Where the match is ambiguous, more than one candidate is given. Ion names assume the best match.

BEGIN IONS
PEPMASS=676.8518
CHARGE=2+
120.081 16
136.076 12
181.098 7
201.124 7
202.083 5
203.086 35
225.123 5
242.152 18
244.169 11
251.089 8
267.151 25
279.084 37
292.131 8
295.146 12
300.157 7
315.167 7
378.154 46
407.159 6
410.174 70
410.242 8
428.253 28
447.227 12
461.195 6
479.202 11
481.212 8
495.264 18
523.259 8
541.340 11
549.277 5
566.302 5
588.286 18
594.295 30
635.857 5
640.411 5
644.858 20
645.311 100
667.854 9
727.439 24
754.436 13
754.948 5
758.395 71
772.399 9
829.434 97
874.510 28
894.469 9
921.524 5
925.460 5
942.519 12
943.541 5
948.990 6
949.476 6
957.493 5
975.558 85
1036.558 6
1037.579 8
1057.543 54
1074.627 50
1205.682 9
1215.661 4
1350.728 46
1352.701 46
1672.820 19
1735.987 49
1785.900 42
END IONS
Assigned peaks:
244.17: y2
428.25: y4
541.34: y5
640.41: y6
727.44: y7
874.51: y8
975.56: y9
1074.63: y10
1205.68: y11
279.08: b2
378.15: b3
479.20: b4
925.46: b8
410.24: y4-18
461.20: b4-18
251.09: a2
644.86: precursor-64^2
667.85: precursor-18^2
1352.70: precursor
120.08: immonium F
Assignment: M[Oxidation]MVTFSVIPSPK
Probability: 60%
Close rivals: MM[Oxidation]VTFSVIPSPK 40%
Same sequence; the site is what is uncertain.
Source protein: Tubulin beta chain (Btub, D9YM19); Position in protein: 156-167

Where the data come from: organism=Diplonema papillatum. Sample conditions: strain: ATCC 50162; material: cells; medium: ocean salt medium with 1% horse serum and 0.04% yeast extract; time: late exponential phase. enzyme=trypsin. Measurements were performed with LTQ Orbitrap Elite as the instrument. Note that fragments of known charge are reported as if singly charged.